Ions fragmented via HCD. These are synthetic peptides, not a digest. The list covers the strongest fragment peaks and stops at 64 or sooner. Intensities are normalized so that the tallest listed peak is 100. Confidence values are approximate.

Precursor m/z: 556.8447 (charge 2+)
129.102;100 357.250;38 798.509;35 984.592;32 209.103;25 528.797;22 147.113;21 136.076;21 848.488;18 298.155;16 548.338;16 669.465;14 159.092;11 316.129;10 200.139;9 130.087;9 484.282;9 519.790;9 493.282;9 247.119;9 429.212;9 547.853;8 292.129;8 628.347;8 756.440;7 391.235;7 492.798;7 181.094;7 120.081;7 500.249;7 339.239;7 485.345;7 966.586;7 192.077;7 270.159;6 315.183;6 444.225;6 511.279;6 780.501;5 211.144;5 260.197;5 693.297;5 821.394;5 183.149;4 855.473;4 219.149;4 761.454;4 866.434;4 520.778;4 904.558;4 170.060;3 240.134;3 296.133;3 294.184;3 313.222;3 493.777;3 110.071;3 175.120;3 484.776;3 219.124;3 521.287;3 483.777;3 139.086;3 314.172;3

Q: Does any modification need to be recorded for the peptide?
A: No, nothing to report.

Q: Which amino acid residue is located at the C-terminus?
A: It is lysine (K).

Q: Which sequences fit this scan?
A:
1) KWEIAKPLK, probability 0.99

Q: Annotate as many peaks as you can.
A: 129.10 y1-H2O, 130.09 y1-NH3, 147.11 y1, 159.09 imm. W, 260.20 y2, 298.16 b2-NH3, 313.22 internal IAK, 314.17 internal EIA, 315.18 b2, 339.24 y3-H2O, 357.25 y3, 429.21 internal WEI, 444.23 b3, 484.28 y8-NH3²⁺, 485.35 y4, 492.80 y8²⁺, 500.25 internal WEIA, 628.35 b5, 669.47 y6, 756.44 b6, 780.50 y7-H2O, 798.51 y7, 966.59 b8, 984.59 y8